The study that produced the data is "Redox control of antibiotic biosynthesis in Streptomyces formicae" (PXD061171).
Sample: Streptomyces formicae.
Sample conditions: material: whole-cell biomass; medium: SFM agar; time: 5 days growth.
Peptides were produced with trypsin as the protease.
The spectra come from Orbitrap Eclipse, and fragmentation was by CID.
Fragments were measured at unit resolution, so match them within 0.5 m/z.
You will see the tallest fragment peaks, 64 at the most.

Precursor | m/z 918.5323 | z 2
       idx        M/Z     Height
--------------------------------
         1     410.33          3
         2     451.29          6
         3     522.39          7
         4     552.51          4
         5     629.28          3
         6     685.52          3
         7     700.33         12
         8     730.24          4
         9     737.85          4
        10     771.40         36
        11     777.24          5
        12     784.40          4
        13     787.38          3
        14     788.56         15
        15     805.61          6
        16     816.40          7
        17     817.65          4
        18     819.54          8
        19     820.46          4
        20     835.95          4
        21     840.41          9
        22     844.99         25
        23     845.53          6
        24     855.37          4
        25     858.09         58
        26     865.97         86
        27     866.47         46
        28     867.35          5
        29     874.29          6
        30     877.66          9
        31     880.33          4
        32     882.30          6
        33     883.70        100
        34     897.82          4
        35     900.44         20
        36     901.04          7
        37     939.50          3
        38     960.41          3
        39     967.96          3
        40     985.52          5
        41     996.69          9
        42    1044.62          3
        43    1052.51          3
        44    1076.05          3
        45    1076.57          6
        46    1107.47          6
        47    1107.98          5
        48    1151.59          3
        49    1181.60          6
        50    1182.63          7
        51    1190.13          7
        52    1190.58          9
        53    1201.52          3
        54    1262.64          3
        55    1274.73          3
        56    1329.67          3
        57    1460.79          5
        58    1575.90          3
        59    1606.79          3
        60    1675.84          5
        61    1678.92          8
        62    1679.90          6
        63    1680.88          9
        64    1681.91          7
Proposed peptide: (tmtpro)-AGEYDVLVGINLLR
Est. probability: 90%
Not ruled out: n/a
Monoisotopic mass: 1835.0477 Da; Explained intensity: 8%; Bonds covered: 6 of 13; Measured neutral mass: 1835.050 Da
Annotated peaks:
- y6, 685.52
- y7, 784.40
- y9, 996.69
- y11, 1274.73
- y13, 1460.79
- b5, 840.41
- b6, 939.50
- b7, 1052.51
- b8, 1151.59
- b9-H2O, 1190.58